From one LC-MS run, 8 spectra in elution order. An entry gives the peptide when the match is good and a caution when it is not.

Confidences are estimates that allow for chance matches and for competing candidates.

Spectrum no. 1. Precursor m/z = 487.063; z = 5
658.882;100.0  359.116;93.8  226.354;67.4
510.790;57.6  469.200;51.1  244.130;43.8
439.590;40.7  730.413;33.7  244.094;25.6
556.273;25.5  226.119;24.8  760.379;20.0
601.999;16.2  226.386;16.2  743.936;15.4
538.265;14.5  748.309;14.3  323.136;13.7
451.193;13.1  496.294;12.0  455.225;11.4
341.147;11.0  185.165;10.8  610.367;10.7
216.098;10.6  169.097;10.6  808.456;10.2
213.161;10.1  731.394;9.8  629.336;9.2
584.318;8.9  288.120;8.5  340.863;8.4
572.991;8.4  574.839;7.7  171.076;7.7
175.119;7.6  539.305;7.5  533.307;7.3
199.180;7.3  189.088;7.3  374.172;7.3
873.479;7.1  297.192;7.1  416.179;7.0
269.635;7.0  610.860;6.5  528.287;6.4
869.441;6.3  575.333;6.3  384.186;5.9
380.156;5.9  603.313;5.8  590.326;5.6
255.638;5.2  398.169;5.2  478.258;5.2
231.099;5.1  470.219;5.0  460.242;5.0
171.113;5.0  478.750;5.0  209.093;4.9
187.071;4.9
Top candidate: APTANTASTEGLPAKPGSHTLRPR selected as M+1, probable
Elemental formula: C103H172N34O34 | Precursor neutral mass: 2430.279 Da (M+1 peak)
Peak labels: b2 169.097, y1 175.119, int(TEG) 288.120, int(PAK) 297.192, y9^3+ 340.863, int(PTAN) 384.186, y12^3+ 439.590, b5 455.225, y14^3+ 496.294, y9^2+ 510.790, b6-H2O 538.265, y15^3+ 539.305, b6 556.273, y16^3+ 572.991, y10^2+ 574.839, y17^3+ 601.999, y12^2+ 658.882, y14^2+ 743.936, y15^2+ 808.456

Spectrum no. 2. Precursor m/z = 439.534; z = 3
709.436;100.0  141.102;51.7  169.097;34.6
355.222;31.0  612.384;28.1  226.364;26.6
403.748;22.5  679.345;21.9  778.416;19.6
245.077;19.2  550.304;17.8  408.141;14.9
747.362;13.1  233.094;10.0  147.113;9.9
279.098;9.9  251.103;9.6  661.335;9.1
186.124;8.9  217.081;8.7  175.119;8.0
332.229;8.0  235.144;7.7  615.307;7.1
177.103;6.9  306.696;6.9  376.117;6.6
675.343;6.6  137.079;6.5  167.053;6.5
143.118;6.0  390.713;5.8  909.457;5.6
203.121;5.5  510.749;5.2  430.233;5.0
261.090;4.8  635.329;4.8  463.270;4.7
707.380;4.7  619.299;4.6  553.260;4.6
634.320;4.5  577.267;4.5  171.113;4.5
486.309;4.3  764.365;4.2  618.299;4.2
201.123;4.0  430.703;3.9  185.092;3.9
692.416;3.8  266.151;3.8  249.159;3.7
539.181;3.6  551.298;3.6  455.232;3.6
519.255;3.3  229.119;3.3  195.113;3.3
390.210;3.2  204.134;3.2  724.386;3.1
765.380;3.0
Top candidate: YDEMVESMK(cam)K, likely or YDEMVESMKK(cam), unlikely
Positional isomers that this scan does not fully resolve.
Precursor neutral mass: 1315.580 Da
Peak labels, assuming the first: y1 147.113, a2 251.103, b2-H2O 261.090, b2 279.098, y2 332.229, int(DEM) 376.117, b3 408.141, y7^2+ 455.232, y3 463.270, y8-H2O^2+ 510.749, b4 539.181, y4 550.304, y9^2+ 577.267, y5-H2O 661.335, y5 679.345, y6 778.416, y7 909.457

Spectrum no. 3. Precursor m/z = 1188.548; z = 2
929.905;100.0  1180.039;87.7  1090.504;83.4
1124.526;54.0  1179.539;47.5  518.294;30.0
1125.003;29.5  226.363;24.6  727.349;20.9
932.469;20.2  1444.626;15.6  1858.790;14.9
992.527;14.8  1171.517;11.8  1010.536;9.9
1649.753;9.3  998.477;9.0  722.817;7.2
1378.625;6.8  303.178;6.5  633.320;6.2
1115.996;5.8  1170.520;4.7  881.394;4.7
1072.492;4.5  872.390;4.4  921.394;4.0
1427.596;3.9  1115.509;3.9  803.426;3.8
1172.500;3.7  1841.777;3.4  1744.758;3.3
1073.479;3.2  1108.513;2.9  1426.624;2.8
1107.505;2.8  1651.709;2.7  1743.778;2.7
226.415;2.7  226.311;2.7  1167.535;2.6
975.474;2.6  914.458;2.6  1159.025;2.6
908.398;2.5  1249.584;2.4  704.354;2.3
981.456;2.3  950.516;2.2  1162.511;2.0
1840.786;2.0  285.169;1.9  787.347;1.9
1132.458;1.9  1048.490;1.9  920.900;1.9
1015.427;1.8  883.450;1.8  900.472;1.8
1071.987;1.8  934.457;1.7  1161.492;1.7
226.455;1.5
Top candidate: RQAQQDRDEMADEVAN(deam)GNLSK, confident
Elemental formula: C93H154N32O39S | Precursor neutral mass: 2375.081 Da
Peak labels: b2 285.169, y5 518.294, y6 633.320, y7 704.354, b12^2+ 722.817, b6 727.349, b13^2+ 787.347, y8 803.426, b15^2+ 872.390, b7 883.450, y9-H2O 914.458, b16-H2O^2+ 920.900, b16-NH3^2+ 921.394, b16^2+ 929.905, y9 932.469, b8-NH3 981.456, b8 998.477, b18^2+ 1015.427, b19^2+ 1071.987, b20^2+ 1115.509, parent-H2O^2+ 1179.539, parent-NH3^2+ 1180.039, y12 1249.584, y13 1378.625, b12-H2O 1426.624, b12-NH3 1427.596, b12 1444.626, y15 1649.753, b15 1743.778, b16-H2O 1840.786, b16-NH3 1841.777, b16 1858.790

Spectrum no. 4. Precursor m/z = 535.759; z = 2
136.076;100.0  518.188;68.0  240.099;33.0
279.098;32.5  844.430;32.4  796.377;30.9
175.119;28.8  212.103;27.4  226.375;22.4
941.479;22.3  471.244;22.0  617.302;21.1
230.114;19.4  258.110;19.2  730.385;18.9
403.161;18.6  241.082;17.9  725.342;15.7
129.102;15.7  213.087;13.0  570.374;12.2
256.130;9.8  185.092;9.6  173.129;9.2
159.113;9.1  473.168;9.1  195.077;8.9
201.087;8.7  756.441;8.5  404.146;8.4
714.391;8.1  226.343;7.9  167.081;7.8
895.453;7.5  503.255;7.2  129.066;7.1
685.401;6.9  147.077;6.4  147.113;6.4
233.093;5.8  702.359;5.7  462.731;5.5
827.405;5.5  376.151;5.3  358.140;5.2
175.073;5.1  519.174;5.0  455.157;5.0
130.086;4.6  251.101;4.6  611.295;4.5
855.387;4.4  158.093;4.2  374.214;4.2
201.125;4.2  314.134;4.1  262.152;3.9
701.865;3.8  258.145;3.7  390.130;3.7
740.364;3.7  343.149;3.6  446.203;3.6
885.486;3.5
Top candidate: SSVANC(cam)YIR selected as M+1, confident
Elemental formula: C44H72N14O15S | Precursor neutral mass: 1069.503 Da (M+1 peak)
Peak labels: imm Y 136.076, a2 147.077, y1-NH3 158.093, b2 175.073, y1 175.119, b3-H2O 256.130, int(SVA) 258.145, y4 611.295, y5 725.342, y6 796.377, y7 895.453

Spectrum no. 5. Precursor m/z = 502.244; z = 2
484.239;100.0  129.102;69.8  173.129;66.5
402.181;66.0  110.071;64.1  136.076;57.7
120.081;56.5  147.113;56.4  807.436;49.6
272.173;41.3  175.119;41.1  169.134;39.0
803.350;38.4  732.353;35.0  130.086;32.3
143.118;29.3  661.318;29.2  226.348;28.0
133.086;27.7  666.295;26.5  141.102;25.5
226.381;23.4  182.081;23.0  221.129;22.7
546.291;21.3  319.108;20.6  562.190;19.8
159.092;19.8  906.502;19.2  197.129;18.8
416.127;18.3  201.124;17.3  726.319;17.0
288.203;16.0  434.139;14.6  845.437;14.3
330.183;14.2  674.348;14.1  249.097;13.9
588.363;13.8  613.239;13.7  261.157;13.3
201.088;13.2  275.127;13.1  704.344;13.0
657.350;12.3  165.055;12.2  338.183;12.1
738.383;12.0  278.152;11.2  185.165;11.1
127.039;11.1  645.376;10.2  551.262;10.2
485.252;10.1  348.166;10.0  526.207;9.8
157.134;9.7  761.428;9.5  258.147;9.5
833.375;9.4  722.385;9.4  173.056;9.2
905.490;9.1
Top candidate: SLHDC(cam)LMK, probable
Elemental formula: C41H70N12O13S2 | Precursor neutral mass: 1002.473 Da
Peak labels: imm H 110.071, y1-H2O 129.102, y1-NH3 130.086, y1 147.113, a2 173.129, b2 201.124, y2 278.152, b3 338.183, y6^2+ 402.181, int(LHDC(cam)) 526.207, y4 551.262, b5 613.239, y5 666.295, b6 726.319, y6 803.350

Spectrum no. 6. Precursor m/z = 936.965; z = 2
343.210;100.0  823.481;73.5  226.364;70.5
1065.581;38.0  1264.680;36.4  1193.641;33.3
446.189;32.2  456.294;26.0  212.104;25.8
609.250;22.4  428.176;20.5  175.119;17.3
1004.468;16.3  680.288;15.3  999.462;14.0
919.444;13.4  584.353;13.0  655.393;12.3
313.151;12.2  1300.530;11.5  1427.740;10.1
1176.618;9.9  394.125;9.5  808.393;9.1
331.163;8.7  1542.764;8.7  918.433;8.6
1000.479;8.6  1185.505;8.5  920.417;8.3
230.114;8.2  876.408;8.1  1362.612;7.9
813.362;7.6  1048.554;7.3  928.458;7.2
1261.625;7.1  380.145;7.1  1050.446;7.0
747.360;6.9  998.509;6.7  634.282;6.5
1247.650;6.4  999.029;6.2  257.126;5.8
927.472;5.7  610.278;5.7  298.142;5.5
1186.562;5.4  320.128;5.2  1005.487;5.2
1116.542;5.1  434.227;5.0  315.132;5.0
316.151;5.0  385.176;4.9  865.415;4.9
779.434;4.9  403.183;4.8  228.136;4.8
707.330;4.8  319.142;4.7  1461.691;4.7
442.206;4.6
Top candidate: (carb)-SVTDYAQQNPAAQIPAR, probable
Elemental formula: C79H125N25O28 | Precursor neutral mass: 1871.915 Da
Peak labels: y1 175.119, b2-H2O 212.104, b2 230.114, int(QQ) 257.126, int(VTD-H2O) 298.142, b3-H2O 313.151, int(VTD) 316.151, b3 331.163, y3 343.210, int(TDY) 380.145, b4-H2O 428.176, int(AQQN) 442.206, b4 446.189, y4 456.294, y5 584.353, b5 609.250, y6 655.393, b6 680.288, y8 823.481, parent-NH3^2+ 928.458, y10-NH3 1048.554, b9 1050.446, y10 1065.581, y11-NH3 1176.618, y11 1193.641, y12-NH3 1247.650, y12 1264.680, y13 1427.740, y14 1542.764

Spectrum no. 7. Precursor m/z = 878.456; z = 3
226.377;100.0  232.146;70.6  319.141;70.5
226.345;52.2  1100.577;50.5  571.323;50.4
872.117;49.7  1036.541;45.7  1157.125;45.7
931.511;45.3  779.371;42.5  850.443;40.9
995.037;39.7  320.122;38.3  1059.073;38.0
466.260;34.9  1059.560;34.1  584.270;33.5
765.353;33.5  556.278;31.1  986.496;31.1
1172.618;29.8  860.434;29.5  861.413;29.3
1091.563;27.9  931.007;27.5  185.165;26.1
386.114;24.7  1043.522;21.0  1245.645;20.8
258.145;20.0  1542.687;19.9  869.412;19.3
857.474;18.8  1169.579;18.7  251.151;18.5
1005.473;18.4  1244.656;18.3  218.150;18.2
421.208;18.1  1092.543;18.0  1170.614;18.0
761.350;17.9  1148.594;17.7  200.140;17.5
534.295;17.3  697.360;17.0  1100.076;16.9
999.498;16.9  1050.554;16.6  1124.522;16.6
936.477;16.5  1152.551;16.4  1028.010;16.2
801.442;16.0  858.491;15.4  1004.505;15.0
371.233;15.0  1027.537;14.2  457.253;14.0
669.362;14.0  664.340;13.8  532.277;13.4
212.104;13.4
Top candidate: QC(cam)NLQQFIQQTGAALPPPPRPDR selected as M+1, probable
Elemental formula: C114H182N36O34S | Precursor neutral mass: 2632.346 Da (M+1 peak)
Peak labels: b3-NH3 386.114, y8-H2O^2+ 457.253, y8^2+ 466.260, y16^2+ 857.474, parent-H2O^3+ 872.117, y17^2+ 931.007, y8 931.511, y18^2+ 995.037, y19-NH3^2+ 1050.554, y19^2+ 1059.073

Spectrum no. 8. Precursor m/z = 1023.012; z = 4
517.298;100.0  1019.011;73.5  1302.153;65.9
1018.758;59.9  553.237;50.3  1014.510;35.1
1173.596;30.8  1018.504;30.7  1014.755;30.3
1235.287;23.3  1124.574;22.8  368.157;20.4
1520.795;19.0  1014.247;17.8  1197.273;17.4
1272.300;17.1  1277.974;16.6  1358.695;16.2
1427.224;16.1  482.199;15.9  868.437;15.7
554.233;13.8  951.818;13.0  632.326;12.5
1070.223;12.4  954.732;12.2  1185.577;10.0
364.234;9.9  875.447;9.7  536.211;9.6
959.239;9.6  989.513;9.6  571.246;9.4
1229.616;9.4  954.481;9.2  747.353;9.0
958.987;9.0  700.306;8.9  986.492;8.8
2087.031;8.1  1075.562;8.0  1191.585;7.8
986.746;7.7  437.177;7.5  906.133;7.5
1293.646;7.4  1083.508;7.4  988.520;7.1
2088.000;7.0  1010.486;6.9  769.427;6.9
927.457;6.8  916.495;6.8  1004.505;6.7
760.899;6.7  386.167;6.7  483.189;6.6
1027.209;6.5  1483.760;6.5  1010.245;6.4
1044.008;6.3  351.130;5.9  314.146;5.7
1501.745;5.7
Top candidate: EQQNAFYEILHLPNLTEEQRN(deam)GFIQSLKDDPSVSK, probable or EQQNAFYEILHLPN(deam)LTEEQRNGFIQSLKDDPSVSK, unlikely
Positional isomers that this scan does not fully resolve.
Elemental formula: C180H278N48O61 | Precursor neutral mass: 4088.019 Da
Peak labels, assuming the first: int(QNA) 314.146, int(ILH) 364.234, b3-H2O 368.157, b3 386.167, b4-H2O 482.199, b4-NH3 483.189, y5 517.298, b5-H2O 553.237, b5 571.246, y6 632.326, b6-H2O 700.306, y7 747.353, y14^2+ 760.899, y23^3+ 868.437, y8 875.447, y24^3+ 906.133, y25^3+ 951.818, y9 988.520, y26^3+ 989.513, parent-H2O^4+ 1018.504, parent-NH3^4+ 1018.758, parent-NH3^4+ isotope 1019.011, y27^3+ 1027.209, y28^3+ 1070.223, y10 1075.562, y29^3+ 1124.574, y30^3+ 1173.596, b30^3+ 1191.585, y31^3+ 1197.273, y32^3+ 1235.287, y33^3+ 1277.974, y23-NH3^2+ 1293.646, y23^2+ 1302.153, y24^2+ 1358.695, y25^2+ 1427.224, y26^2+ 1483.760, y14 1520.795

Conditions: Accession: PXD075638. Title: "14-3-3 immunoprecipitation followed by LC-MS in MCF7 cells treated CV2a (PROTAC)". The analysed material came from Homo sapiens. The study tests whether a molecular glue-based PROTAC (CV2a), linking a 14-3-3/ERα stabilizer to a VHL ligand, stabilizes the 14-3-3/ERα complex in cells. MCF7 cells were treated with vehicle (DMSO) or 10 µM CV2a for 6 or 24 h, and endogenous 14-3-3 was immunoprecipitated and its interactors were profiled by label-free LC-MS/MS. Recorded for this sample: strain: MCF7; material: cells; extract: pan-14-3-3 immunoprecipitation. Peptides were produced with trypsin as the protease. Fragmentation: HCD; instrument: Orbitrap Exploris 480.